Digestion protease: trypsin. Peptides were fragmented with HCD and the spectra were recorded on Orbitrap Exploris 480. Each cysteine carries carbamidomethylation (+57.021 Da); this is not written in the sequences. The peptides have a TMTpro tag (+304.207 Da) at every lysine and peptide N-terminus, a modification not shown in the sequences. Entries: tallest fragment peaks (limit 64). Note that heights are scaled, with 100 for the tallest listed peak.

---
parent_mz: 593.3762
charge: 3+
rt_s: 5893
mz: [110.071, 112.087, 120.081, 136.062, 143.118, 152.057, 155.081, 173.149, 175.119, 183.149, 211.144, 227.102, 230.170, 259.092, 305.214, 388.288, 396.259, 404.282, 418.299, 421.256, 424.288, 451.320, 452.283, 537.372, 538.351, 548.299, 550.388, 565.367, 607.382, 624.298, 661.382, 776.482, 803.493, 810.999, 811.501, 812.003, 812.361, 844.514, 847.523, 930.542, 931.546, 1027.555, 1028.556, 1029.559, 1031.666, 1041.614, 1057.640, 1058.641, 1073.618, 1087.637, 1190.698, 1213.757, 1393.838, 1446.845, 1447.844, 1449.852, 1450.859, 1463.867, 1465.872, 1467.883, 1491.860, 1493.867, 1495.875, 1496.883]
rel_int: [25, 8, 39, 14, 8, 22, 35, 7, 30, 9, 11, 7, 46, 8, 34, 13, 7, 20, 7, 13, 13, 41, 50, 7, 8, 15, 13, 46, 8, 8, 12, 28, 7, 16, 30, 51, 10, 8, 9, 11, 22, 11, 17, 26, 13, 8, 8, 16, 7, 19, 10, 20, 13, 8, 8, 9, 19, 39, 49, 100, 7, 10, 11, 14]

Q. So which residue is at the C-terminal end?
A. Lysine (K)

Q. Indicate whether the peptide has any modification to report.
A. No, nothing to report.

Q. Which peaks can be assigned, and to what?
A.
ion	m/z
y1 +K	451.320
y2 +V	550.388
y4 +PE	776.482
y8	1213.757
y8²⁺	607.382
b1 +F	452.283
b2 +I	565.367
a1	424.288
a2	537.372
imm R-NH3	112.087
imm F	120.081
tag ion	305.214

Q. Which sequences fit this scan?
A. {"FIPLARPEVK": "99%"}

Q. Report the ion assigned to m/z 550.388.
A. m/z 550.388 is identified as y2, representing the last 2 residues (VK), charge 1+.

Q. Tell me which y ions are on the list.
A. y1, y2, y4 and y8.

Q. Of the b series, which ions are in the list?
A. b1 and b2.